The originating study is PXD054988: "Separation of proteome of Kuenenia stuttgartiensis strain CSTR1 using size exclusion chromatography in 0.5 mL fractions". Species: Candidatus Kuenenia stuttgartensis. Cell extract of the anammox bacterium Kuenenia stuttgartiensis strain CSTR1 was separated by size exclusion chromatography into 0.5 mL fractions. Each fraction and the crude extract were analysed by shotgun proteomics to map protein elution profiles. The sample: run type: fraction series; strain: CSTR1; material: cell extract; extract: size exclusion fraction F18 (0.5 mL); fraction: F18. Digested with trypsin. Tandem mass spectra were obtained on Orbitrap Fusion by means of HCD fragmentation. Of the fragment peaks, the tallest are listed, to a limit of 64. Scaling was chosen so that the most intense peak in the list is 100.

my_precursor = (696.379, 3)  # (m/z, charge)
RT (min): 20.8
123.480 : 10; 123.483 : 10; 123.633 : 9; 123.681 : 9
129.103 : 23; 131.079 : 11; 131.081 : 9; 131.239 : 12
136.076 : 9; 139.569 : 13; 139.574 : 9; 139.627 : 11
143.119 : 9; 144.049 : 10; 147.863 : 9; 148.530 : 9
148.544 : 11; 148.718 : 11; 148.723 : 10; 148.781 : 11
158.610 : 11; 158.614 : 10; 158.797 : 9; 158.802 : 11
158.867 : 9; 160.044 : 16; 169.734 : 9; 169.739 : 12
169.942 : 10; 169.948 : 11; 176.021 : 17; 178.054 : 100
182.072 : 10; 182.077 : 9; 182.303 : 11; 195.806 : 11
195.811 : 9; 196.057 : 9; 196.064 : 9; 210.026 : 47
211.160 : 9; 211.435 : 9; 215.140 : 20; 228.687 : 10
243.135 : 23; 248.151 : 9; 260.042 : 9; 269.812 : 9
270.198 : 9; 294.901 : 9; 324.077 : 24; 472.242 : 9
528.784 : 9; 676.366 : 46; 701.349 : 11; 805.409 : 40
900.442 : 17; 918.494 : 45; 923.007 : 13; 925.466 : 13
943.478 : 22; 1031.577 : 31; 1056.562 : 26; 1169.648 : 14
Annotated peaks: y7 = 676.37 | y9 = 918.49 | y8 = 805.41 | y10 = 1031.58 | b9 = 1056.56 | b2 = 243.14 | y1-H2O = 129.10 | b8 = 943.48 | a2 = 215.14 | b10 = 1169.65 | y17 2+ = 923.01 | b8-H2O = 925.47 | b8 2+ = 472.24 | b9 2+ = 528.78
Putative peptide: IEIDKENTIIIEGAGESKK
Probability: 90%
Modified residues: none
Calculated monoisotopic mass: 2086.1158 Da
Share of listed intensity explained: 34%
Bonds covered: 6 of 18
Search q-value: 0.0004
Precursor neutral mass: 2086.115 Da
Order not fixed by the main ion series: I1-E2, I3-T8, G13-K19